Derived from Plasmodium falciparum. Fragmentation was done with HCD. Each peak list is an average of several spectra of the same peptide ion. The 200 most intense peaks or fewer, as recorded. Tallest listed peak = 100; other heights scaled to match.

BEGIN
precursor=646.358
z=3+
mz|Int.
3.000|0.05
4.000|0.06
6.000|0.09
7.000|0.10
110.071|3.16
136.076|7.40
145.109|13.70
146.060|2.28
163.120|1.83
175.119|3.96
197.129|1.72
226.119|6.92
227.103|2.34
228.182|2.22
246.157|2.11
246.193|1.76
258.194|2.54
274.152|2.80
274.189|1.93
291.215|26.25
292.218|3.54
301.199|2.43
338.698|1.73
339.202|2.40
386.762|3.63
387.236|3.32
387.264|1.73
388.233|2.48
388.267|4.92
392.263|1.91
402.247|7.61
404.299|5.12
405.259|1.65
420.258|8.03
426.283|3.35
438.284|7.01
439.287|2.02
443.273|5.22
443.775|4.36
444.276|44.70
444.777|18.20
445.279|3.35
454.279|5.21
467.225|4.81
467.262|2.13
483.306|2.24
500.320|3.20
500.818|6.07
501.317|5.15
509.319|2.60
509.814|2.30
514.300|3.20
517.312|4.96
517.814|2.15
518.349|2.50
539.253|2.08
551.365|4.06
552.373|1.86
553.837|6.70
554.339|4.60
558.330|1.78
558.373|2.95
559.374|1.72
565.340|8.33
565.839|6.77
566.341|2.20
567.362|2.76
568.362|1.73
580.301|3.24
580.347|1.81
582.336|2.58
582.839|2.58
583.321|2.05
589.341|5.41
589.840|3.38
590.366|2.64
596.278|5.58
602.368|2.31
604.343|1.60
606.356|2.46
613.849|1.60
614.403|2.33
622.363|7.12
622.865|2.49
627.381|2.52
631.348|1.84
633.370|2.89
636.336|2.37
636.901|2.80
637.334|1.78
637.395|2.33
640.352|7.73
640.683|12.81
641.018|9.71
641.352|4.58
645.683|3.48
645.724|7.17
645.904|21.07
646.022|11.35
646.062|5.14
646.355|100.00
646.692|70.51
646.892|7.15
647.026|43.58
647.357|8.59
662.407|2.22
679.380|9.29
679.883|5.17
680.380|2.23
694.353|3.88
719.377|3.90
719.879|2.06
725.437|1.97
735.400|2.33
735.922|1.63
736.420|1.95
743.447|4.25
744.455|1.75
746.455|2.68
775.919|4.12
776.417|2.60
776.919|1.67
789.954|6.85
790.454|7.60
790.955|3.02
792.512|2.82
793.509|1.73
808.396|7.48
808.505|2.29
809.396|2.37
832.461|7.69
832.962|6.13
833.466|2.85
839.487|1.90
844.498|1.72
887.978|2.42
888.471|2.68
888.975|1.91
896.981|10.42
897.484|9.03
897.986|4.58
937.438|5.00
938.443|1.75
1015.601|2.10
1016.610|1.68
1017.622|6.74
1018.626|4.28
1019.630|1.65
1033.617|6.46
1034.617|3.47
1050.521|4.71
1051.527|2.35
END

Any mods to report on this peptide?
Yes, an iTRAQ 4-plex tag on the N-terminus and an iTRAQ 4-plex tag on K4.

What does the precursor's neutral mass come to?
The calculation (m/z − 1.00728) × 3 returns 1936.052 Da.

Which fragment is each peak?
175.12 [y1 +R]; 467.23 [y3 +YE]; 694.35 [y5 +NL]; 808.40 [y6 +N]; 937.44 [y7 +E]; 1050.52 [y8 +I]; 719.38 [y10²⁺ +K(itraq4)D]; 775.92 [y11²⁺ +I]; 832.46 [y12²⁺ +L]; 274.15 [b1 +(itraq4)-E]; 387.24 [b2 +L]; 500.32 [b3 +I]; 386.76 [b4²⁺ +K(itraq4)]; 444.28 [b5²⁺ +D]; 500.82 [b6²⁺ +I]; 565.34 [b7²⁺ +E]; 622.36 [b8²⁺ +N]; 679.38 [b9²⁺ +N]; 735.92 [b10²⁺ +L]; 613.85 [b8-NH3²⁺]; 246.16 [a1]; 640.35 [precursor-H2O³⁺]; 640.68 [precursor-NH3³⁺]; 646.36 [precursor³⁺]; 501.32 [internal IK(itraq4)D]; 614.40 [internal LIK(itraq4)D]; 136.08 [imm Y]; 145.11 [whole tag]; 387.26 [b4²⁺ iso1]; 444.78 [b5²⁺ iso1]; 445.28 [b5²⁺ iso2]; 565.84 [b7²⁺ iso1]; 566.34 [b7²⁺ iso2]; 622.87 [b8²⁺ iso1]; 641.02 [precursor-NH3³⁺ iso1]; 641.35 [precursor-NH3³⁺ iso2]; 646.69 [precursor³⁺ iso1]; 647.03 [precursor³⁺ iso2]; 647.36 [precursor³⁺ iso3]; 679.88 [b9²⁺ iso1]; 680.38 [b9²⁺ iso2]; 719.88 [y10²⁺ iso1]; 736.42 [b10²⁺ iso1]; 776.42 [y11²⁺ iso1]; 776.92 [y11²⁺ iso2]; 809.40 [y6 iso1]; 832.96 [y12²⁺ iso1]; 833.47 [y12²⁺ iso2]; 938.44 [y7 iso1]; 1051.53 [y8 iso1]

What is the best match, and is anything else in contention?
1. (itraq4)-ELIK(itraq4)DIENNLYER - almost certain, 99%